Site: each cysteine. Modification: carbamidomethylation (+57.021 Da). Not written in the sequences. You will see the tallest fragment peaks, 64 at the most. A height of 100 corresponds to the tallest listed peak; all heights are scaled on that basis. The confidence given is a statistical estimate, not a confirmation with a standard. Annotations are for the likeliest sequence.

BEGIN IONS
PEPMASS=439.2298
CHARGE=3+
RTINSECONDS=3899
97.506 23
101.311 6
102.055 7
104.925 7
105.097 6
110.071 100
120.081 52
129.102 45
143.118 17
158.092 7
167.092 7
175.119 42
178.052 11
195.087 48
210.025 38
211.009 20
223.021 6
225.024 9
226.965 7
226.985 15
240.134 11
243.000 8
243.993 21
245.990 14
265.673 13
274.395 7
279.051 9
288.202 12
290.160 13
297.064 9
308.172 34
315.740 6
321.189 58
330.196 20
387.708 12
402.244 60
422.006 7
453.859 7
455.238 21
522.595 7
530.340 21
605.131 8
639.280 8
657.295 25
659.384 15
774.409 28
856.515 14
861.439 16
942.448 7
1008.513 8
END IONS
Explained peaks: 175.119 (y1 +R) | 288.202 (y2 +I) | 402.244 (y3 +N) | 530.340 (y4 +K) | 265.673 (y4++) | 659.384 (y5 +E) | 330.196 (y5++) | 774.409 (y6 +N[+0.9840]) | 387.708 (y6++) | 861.439 (y7 +S) | 1008.513 (y8 +F) | 195.087 (b2 +HG) | 308.172 (b3 +I) | 455.238 (b4 +F) | 657.295 (b6 +SN[+0.9840]) | 158.092 (y1-NH3) | 321.189 (y5-H2O++) | 290.160 (b3-H2O) | 639.280 (b6-H2O) | 167.092 (a2) | 102.055 (immonium E) | 110.071 (immonium H) | 120.081 (immonium F)
First choice: HGIFSN[+0.9840]EKNIR
Conf.: almost certain
Other candidates: n/a
Precursor mass error: -0.4 ppm
Observed mass: 1314.668 Da
Residues whose order the peaks leave open: H1-G2

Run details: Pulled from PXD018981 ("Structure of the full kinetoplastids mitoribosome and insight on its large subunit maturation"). Organisms in this study: Leishmania tarentolae and Trypanosoma cruzi cruzi. The enzyme used for digestion was trypsin. Data were collected on Q Exactive.